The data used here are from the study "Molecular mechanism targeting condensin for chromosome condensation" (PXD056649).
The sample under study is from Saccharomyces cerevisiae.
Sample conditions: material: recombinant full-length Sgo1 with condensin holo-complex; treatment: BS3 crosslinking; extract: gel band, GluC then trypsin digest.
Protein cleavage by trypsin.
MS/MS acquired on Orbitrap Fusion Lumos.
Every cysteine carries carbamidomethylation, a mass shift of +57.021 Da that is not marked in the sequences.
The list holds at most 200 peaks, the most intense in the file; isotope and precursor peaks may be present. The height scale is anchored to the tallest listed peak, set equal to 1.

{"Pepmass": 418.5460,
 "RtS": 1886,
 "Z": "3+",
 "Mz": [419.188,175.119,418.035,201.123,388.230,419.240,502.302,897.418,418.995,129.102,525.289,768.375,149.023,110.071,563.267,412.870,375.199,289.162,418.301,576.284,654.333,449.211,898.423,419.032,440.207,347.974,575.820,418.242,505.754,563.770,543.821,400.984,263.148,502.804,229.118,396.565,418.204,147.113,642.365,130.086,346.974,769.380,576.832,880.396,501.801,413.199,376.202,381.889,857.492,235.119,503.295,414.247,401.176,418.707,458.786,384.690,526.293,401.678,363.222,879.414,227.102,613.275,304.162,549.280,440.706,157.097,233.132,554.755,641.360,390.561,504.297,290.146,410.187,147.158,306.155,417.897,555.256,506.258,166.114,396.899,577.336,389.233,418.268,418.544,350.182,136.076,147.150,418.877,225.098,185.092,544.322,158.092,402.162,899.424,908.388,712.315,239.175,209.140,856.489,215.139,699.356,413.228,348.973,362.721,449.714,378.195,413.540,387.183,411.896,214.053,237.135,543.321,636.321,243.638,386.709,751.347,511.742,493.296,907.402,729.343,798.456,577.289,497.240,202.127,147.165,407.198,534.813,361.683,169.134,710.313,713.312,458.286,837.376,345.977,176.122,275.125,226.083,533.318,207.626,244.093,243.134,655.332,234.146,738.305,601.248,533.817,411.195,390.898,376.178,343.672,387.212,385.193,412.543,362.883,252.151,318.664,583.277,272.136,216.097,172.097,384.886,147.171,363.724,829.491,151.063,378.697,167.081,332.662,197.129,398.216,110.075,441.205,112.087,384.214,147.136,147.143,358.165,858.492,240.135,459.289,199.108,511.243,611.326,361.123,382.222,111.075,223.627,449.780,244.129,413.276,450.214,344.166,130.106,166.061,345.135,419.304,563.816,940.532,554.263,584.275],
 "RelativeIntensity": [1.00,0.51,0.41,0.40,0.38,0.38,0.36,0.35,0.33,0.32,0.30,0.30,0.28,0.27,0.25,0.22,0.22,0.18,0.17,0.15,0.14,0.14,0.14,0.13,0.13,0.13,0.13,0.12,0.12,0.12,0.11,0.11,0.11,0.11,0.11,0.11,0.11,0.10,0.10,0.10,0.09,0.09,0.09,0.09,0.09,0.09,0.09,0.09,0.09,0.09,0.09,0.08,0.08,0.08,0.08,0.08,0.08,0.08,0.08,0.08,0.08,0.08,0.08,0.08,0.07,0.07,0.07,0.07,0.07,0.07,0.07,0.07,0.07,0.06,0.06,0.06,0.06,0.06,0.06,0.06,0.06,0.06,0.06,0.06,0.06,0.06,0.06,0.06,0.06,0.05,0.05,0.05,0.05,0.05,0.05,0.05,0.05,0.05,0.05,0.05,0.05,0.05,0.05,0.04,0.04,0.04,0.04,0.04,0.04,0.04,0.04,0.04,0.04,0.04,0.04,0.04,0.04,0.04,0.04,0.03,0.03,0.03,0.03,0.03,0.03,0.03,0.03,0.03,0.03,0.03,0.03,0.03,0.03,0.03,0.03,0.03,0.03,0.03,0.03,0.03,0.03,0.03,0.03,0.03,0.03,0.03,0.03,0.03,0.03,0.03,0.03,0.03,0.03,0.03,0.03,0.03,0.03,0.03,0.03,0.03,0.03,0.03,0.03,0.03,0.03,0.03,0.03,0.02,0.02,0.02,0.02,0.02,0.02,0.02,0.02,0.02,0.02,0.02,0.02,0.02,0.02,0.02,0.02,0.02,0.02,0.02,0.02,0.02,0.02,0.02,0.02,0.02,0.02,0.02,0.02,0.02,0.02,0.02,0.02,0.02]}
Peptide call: KDIENEHVNR (firm, 99%)
PTMs: none
Formula: C51H84N18O19
Mass error: +0.1 ppm
Share of listed intensity explained: 38%
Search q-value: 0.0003
From protein: Resistance to glucose repression protein 1 (REG1, Q00816)
Taxon: Saccharomyces cerevisiae
Measured neutral mass: 1252.616 Da
What each peak is: [(175.12, "y1"), (289.16, "y2"), (388.23, "y3"), (525.29, "y4"), (263.15, "y4²⁺"), (654.33, "y5"), (768.38, "y6"), (384.69, "y6²⁺"), (897.42, "y7"), (449.21, "y7²⁺"), (505.75, "y8²⁺"), (563.27, "y9²⁺"), (244.13, "b2"), (729.34, "b6"), (158.09, "y1-NH3"), (272.14, "y2-NH3"), (636.32, "y5-H2O"), (318.66, "y5-H2O²⁺"), (751.35, "y6-NH3"), (376.18, "y6-NH3²⁺"), (879.41, "y7-H2O"), (880.40, "y7-NH3"), (440.21, "y7-H2O²⁺"), (497.24, "y8-NH3²⁺"), (554.26, "y9-H2O²⁺"), (554.76, "y9-NH3²⁺"), (227.10, "b2-NH3"), (235.12, "b4-NH3²⁺"), (583.28, "b5-NH3"), (712.32, "b6-NH3"), (412.54, "p-H2O³⁺"), (412.87, "p-NH3³⁺"), (418.54, "p³⁺"), (201.12, "internal DI-CO"), (209.14, "internal HV-CO"), (215.14, "internal IE-CO"), (216.10, "internal EN-CO"), (226.08, "internal EN-H2O"), (229.12, "internal DI"), (237.14, "internal HV"), (243.13, "internal IE"), (244.09, "internal EN"), (110.07, "immonium H"), (112.09, "immonium R-NH3"), (111.08, "immonium H isotope"), (176.12, "y1 isotope"), (202.13, "internal DI-CO isotope"), (385.19, "y6²⁺ isotope"), (389.23, "y3 isotope"), (418.88, "p³⁺ isotope"), (440.71, "y7-H2O²⁺ isotope"), (441.21, "y7-H2O²⁺ 2nd isotope"), (449.71, "y7²⁺ isotope"), (450.21, "y7²⁺ 2nd isotope"), (506.26, "y8²⁺ isotope"), (526.29, "y4 isotope"), (555.26, "y9-NH3²⁺ isotope"), (563.77, "y9²⁺ isotope"), (584.28, "b5-NH3 isotope"), (655.33, "y5 isotope"), (713.31, "b6-NH3 isotope"), (769.38, "y6 isotope"), (898.42, "y7 isotope"), (899.42, "y7 2nd isotope")]